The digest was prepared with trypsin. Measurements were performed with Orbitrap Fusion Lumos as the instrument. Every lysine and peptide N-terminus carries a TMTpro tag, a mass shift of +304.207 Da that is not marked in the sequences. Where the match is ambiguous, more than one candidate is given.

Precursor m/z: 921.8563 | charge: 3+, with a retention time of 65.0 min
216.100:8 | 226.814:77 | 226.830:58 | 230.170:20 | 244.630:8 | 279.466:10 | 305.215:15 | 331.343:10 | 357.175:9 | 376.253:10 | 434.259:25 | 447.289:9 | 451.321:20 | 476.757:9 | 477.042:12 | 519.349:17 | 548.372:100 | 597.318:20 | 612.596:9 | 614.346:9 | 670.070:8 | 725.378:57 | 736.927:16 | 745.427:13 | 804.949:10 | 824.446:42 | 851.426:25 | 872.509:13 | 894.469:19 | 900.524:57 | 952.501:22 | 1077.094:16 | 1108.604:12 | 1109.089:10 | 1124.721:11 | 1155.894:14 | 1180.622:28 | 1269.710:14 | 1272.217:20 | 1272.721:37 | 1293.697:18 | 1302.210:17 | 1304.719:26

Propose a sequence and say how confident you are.
EYQVQLDIAM(ox)QSGKPK
Confidence in the match: 99%
Close rivals: none found

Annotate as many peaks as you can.
whole tag at 305.215 | int. QLD at 357.175 | b1+ at 434.259 | y1+ at 451.321 | y4++ at 519.349 | y2+ at 548.372 | b2+ at 597.318 | b3+ at 725.378 | b4+ at 824.446 | prec-CH4SO+++ at 900.524 | b5+ at 952.501 | b14++ at 1108.604 | y5+ at 1124.721 | b7+ at 1180.622 | b8+ at 1293.697

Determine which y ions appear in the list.
y1, y2, y4 and y5.